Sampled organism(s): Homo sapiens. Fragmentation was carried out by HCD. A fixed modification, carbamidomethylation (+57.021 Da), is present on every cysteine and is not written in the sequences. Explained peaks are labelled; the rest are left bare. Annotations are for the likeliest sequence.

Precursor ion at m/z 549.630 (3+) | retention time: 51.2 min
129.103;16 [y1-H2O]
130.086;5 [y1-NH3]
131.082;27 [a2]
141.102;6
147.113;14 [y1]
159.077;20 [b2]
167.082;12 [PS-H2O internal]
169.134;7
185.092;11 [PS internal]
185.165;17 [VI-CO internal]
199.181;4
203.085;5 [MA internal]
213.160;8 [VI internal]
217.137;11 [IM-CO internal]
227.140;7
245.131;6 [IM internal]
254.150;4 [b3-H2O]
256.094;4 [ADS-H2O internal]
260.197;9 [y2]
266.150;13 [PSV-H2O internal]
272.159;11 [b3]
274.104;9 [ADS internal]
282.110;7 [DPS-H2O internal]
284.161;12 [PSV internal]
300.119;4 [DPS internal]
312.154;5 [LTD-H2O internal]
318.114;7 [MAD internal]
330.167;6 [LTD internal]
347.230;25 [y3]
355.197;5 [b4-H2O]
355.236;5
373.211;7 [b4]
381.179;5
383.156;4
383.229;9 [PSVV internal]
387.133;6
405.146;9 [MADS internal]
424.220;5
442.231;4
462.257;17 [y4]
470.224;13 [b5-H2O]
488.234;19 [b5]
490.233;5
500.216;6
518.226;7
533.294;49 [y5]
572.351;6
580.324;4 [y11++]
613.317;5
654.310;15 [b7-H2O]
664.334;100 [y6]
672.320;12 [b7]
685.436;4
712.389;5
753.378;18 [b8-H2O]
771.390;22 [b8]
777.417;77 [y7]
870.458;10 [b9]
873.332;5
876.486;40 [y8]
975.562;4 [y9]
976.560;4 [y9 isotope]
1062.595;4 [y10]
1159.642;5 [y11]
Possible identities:
1. SALTDPSVVIMADSLK 99%
PTMs: none
Calculated mass: 1645.8597 Da
Explained intensity: 88%
Protein: Oxysterol-binding protein-related protein 5 (OSBPL5, Q9H0X9)
Location: 119-134
Observed mass: 1645.868 Da
Order not shown by the fragments: S1-A2